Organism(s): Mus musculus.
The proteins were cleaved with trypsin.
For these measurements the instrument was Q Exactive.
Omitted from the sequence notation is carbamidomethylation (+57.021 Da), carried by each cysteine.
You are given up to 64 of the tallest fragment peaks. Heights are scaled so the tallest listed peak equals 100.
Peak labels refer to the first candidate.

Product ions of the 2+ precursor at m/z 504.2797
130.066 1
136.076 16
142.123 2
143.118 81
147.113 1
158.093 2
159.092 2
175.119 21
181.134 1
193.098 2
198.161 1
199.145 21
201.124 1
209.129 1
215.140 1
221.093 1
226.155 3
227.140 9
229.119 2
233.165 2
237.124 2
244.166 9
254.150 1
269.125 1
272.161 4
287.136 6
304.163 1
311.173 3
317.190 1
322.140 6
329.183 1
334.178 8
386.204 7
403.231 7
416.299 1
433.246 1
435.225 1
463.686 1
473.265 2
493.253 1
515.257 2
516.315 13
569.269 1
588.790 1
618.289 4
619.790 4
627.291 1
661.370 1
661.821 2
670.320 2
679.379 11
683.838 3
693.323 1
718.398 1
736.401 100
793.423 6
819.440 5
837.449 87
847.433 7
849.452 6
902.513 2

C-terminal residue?
Arginine, i.e. R.

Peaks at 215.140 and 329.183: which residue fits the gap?
Observed 114.043, residue mass 114.043, matched to asparagine (N).

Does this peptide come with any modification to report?
The answer is no.

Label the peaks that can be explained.
175.12 -> y1, 304.16 -> y2, 403.23 -> y3, 516.32 -> y4, 679.38 -> y5, 793.42 -> y6, 215.14 -> b2, 329.18 -> b3, 158.09 -> y1-NH3, 287.14 -> y2-NH3, 386.20 -> y3-NH3, 661.37 -> y5-H2O, 311.17 -> b3-H2O, 136.08 -> Y immonium

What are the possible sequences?
ITNYIVER (prob. 0.99)

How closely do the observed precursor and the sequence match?
With a calculated m/z of 504.2796, the error comes to +0.1 ppm.